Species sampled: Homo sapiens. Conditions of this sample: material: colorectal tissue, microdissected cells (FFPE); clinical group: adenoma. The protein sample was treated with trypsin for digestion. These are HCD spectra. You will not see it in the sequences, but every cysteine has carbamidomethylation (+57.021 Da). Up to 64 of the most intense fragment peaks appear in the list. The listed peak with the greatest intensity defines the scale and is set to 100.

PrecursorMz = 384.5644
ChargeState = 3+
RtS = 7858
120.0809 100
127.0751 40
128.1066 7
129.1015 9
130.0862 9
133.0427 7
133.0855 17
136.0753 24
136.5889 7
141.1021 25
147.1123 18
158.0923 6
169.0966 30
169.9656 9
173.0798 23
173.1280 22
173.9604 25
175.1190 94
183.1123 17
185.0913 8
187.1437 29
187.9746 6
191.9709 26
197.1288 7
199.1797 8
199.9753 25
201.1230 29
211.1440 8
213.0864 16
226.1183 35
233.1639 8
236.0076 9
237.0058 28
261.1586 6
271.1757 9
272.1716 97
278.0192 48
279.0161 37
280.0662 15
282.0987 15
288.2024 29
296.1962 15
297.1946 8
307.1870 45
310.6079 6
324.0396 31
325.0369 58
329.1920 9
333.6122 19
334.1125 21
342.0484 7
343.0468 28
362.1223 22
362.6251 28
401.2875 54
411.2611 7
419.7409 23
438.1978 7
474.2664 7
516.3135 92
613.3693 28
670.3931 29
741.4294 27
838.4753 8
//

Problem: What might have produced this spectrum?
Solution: VTLPAGPDILR
How sure: almost certain, 99%

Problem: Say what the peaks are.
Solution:
ion	m/z
y1+	175.1190
y4+	516.3135
y3+	401.2875
y5++	307.1870
internal-PAG	226.1183
y6+	670.3931
y2+	288.2024
b2+	201.1230
y5+	613.3693
y7+	741.4294
y8++	419.7409
a2+	173.1280
b2-H2O+	183.1123
b3-H2O+	296.1962
y2-NH3+	271.1757
y8+	838.4753
b4+	411.2611
internal-PAGPD	438.1978
y1-NH3+	158.0923